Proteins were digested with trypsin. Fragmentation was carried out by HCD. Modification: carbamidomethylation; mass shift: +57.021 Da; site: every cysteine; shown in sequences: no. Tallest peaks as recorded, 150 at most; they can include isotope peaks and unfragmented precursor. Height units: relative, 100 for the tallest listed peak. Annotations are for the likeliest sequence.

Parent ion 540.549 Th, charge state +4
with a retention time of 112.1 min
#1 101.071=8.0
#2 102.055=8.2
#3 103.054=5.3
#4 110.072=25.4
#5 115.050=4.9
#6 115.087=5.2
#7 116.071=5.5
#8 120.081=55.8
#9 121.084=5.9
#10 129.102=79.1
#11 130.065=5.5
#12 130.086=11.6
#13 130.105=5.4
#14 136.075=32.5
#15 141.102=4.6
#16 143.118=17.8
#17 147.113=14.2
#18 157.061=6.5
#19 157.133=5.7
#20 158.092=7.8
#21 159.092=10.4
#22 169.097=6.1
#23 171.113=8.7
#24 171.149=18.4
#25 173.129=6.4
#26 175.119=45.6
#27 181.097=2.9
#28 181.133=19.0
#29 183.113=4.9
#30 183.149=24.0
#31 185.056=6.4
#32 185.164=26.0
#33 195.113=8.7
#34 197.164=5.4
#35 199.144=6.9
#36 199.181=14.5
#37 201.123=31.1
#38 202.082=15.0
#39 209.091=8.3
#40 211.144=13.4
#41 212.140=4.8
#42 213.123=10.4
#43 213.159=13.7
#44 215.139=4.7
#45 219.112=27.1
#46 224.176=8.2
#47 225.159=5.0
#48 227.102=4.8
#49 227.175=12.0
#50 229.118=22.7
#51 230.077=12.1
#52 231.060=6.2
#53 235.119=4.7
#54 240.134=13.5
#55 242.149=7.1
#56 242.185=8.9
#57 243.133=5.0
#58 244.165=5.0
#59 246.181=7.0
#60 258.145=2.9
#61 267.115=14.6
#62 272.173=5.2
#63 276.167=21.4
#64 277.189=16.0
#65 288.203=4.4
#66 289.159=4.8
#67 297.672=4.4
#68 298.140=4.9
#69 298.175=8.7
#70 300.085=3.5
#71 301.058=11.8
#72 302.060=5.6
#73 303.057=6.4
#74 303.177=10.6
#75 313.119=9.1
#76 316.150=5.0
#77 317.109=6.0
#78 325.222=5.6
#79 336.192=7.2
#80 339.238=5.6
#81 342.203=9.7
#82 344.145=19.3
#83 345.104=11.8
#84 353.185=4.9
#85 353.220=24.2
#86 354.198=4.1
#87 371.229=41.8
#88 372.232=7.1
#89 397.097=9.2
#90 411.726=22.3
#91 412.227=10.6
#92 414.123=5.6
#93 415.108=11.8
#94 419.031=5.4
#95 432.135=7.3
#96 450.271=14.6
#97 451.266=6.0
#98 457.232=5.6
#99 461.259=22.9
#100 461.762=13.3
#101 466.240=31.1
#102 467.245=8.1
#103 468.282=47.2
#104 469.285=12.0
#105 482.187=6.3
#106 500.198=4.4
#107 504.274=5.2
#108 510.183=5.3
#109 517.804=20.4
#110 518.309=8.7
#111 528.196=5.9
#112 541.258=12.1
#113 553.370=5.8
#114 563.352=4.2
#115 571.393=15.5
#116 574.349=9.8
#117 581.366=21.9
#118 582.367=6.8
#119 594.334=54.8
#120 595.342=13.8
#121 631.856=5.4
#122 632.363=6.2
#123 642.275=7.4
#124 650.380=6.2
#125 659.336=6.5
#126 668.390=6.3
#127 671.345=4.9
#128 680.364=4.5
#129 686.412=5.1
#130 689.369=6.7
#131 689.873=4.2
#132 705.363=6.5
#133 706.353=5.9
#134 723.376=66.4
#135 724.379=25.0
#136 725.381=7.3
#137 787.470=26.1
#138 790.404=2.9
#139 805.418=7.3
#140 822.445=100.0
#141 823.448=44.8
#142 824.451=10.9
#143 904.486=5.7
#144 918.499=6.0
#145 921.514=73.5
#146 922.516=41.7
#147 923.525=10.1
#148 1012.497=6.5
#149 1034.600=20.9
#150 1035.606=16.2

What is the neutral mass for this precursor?
In daltons, 2158.167, from (m/z − 1.00728) × 4.

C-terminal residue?
Arginine, R.

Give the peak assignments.
822.445 (y6); 921.514 (y7); 723.376 (y5); 594.334 (y4); 468.282 (b4); 175.119 (y1); 823.448 (y6 13C); 371.229 (b3); 922.516 (y7 13C); 136.075 (imm. Y); 466.240 (y3); 201.123 (internal IS); 185.164 (internal LV-CO); 724.379 (y5 13C); 353.220 (b3-H2O); 183.149 (internal PI-CO); 461.259 (y7++); 229.118 (internal DL); 411.726 (y6++); 581.366 (b5); 1034.600 (y8); 517.804 (y8++); 344.145 (internal DDL); 171.149 (internal VV-CO); 1035.606 (y8 13C); 202.082 (internal SN); 450.271 (b4-H2O); 199.181 (internal LL-CO); 595.342 (y4 13C); 213.159 (internal LV); 240.134 (internal EK-H2O); 211.144 (internal PI); 461.762 (y7++ 13C); 230.077 (internal ND); 469.285 (b4 13C); 227.175 (internal LL); 345.104 (internal NDD); 824.451 (y6 13C2); 412.227 (y6++ 13C); 303.177 (y2); 923.525 (y7 13C2); 574.349 (y9++); 342.203 (internal DLL); 242.185 (b2); 298.175 (internal PIS); 518.309 (y8++ 13C); 209.091 (internal EP-H2O); 102.055 (imm. E); 224.176 (b2-H2O); 467.245 (y3 13C); 101.071 (imm. Q); 158.092 (y1-NH3); 642.275 (internal PISNDD); 432.135 (internal SNDD); 805.418 (y6-NH3); 725.381 (y5 13C2); 372.232 (b3 13C); 199.144 (internal VV); 582.367 (b5 13C); 689.369 (y11++); 1012.497 (b9); 705.363 (y5-H2O); 173.129 (internal IS-CO); 668.390 (b6); 632.363 (y10++ 13C); 231.060 (internal DD); 650.380 (b6-H2O); 317.109 (internal SND); 706.353 (y5-NH3); 553.370 (a5); 904.486 (y7-NH3); 631.856 (y10++); 225.159 (b2-NH3); 243.133 (internal LE); 353.185 (y5-H2O++); 183.113 (internal IS-H2O); 227.102 (internal EP); 289.159 (y4-NH3++); 215.139 (internal LE-CO); 680.364 (y11-H2O++); 297.672 (y4++); 689.873 (y11++ 13C); 563.352 (b5-H2O); 354.198 (b3-NH3); 258.145 (internal EK)

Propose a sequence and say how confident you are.
KLEPISNDDLLVVEKYQR - 99%

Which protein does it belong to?
Myoferlin (MYOF, Q9NZM1), residues 553 to 570.

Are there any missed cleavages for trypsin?
Total missed: 2 (after K1 and K15).

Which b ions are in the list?
b2, b3, b4, b5, b6 and b9.

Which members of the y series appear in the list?
y1, y2, y3, y4, y5, y6, y7, y8, y9, y10 and y11.